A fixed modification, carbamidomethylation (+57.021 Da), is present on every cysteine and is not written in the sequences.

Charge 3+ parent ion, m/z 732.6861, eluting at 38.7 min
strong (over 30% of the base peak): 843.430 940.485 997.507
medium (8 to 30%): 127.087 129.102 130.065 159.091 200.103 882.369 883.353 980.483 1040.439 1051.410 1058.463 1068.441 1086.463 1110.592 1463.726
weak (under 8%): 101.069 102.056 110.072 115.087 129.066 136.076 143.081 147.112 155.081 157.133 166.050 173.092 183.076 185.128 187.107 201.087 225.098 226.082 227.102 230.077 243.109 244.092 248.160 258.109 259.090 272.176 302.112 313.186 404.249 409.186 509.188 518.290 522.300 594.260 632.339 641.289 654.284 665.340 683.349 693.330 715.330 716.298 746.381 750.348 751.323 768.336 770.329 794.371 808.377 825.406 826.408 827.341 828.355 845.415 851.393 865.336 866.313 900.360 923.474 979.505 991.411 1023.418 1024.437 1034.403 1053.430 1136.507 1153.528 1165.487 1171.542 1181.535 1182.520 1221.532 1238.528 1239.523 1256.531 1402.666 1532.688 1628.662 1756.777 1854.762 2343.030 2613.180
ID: QNGKDQNDWIGPPNNNGVTK, very strong
Mods: none
Molecular formula: C92H142N30O33
Precursor mass error: +0.4 ppm
Explained intensity: 64%
Neutral mass: 2195.036 Da
Order taken from the database: Q1-N2, G3-W9, G17-V18
Annotated peaks: a1 at 101.069 | GP-CO internal at 127.087 | y1-H2O at 129.102 | y1 at 147.112 | GP internal at 155.081 | imm. W at 159.091 | b2-H2O at 225.098 | b2-NH3 at 226.082 | ND internal at 230.077 | b2 at 243.109 | DQ internal at 244.092 | y2 at 248.160 | DW internal at 302.112 | y4 at 404.249 | y5 at 518.290 | PPNNNG internal at 594.260 | y6 at 632.339 | b6-NH3 at 654.284 | y7 at 746.381 | b7-NH3 at 768.336 | y8-NH3 at 826.408 | y8 at 843.430 | b8-H2O at 882.369 | b8-NH3 at 883.353 | y9-NH3 at 923.474 | y9 at 940.485 | y10-H2O at 979.505 | y10-NH3 at 980.483 | y10 at 997.507 | a9 at 1058.463 | b9-H2O at 1068.441 | b9 at 1086.463 | y11 at 1110.592 | b10-H2O at 1181.535 | b10-NH3 at 1182.520 | b11-NH3 at 1239.523

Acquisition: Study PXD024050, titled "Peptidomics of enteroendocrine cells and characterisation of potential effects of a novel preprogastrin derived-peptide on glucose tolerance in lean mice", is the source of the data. This sample is of Mus musculus origin. FACS-sorted cells or tissue homogenised in 6 M guanidine HCl, 80% acetonitrile precipitation, HLB µElution SPE, reduction and alkylation; nano-flow LC-MS/MS on Q Exactive Plus, data-dependent acquisition, PEAKS identification. Protease treatment was omitted before the peptides were measured.